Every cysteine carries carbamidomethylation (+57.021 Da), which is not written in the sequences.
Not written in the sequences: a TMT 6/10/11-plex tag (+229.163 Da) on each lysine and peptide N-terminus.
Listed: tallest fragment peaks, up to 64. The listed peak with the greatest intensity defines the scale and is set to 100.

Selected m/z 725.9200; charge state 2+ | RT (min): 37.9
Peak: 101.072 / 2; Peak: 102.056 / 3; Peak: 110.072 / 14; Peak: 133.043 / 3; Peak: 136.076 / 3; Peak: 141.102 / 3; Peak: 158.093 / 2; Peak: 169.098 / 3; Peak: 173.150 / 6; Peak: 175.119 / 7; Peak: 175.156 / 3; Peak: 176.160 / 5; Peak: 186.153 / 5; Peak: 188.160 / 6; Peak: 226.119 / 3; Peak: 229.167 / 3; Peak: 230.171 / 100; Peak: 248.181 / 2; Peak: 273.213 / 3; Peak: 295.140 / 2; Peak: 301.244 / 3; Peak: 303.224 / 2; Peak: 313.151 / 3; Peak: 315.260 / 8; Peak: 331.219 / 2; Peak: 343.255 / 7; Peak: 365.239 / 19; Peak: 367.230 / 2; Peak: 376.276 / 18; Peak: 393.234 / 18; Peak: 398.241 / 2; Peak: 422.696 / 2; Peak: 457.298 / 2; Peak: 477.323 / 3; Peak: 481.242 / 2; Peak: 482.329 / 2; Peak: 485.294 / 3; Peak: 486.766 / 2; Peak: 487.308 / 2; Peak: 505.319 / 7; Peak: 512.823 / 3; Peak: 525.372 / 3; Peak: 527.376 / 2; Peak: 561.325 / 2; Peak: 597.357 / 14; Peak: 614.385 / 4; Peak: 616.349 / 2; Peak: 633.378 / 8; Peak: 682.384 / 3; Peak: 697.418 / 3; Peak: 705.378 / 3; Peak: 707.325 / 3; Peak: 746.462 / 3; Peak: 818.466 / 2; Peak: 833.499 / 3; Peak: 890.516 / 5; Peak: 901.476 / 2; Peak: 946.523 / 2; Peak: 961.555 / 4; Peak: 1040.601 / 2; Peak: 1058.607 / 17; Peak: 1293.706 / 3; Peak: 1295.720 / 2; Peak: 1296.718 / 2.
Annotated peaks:
ion	m/z
y(1)	376.28
y(2)	505.32
y(3)	633.38
y(4)	746.46
y(5)	833.50
y(6)	890.52
y(7)	961.56
y(8)	1058.61
b(1)	393.23
b(3)	561.33
b(5)	705.38
b(6)	818.47
b(7)	946.52
y(2)-H2O	487.31
y(3)-NH3	616.35
y(8)-H2O	1040.60
a(1)	365.24
PAG internal	226.12
PAGS internal	313.15
Imm-Q	101.07
Imm-E	102.06
Imm-Y	136.08
cleaved tag	230.17
Sequence: YPAGSLQEK (confident)
Modifications: only the fixed ones
Monoisotopic mass: 1449.8233 Da
Matched intensity: 60%
Bonds covered: 8 of 8
From protein: Protein 4.2 (Epb42, P49222)
Precursor neutral mass: 1449.825 Da
Residues the ladder does not order: none

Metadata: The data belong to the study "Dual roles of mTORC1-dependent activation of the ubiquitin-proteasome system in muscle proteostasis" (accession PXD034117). The sample was sourced from Mus musculus. Recorded for this sample: material: skeletal muscle. Proteins were subjected to digestion with trypsin. Instrument = Q Exactive HF.